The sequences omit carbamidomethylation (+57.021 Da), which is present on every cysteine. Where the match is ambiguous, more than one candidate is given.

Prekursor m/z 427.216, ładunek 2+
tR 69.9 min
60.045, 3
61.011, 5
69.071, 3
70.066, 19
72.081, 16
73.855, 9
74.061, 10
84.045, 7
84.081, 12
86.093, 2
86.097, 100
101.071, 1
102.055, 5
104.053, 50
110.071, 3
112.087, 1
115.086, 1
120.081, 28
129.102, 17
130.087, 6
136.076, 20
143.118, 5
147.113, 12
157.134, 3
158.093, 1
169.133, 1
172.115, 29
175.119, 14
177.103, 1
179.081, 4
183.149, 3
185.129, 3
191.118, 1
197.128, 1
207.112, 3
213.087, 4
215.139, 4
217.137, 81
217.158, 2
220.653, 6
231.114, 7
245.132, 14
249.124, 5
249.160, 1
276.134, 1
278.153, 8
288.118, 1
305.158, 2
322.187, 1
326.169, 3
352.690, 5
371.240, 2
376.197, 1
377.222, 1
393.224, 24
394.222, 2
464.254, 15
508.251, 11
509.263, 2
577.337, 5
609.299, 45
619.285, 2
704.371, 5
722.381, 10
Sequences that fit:
1) MLTDAFR (confident)
PTMs: none
Chemical formula: C37H60N10O11S
Theoretical neutral mass: 852.4164 Da
From protein: EF-hand domain-containing protein (NEMVEDRAFT_v1g99837, A7S0B4)
Precursor neutral mass: 852.417 Da
Assigned peaks:
y1 175.119
y2 322.187
y3 393.224
y4 508.251
y5 609.299
y6 722.381
b2 245.132
y1-NH3 158.093
y3-NH3 376.197
y6-H2O 704.371
y6-H2O 2+ 352.690
a2 217.137
LT-H2O internal 197.128
LT internal 215.139
TDA internal 288.118
Imm-T 74.061
Imm-L/I 86.097
Imm-M 104.053
Imm-R-NH3 112.087
Imm-F 120.081

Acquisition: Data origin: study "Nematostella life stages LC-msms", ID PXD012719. Derived from Nematostella vectensis. Proteins were proteolysed with trypsin. Spectra from Q Exactive, fragmentation method HCD.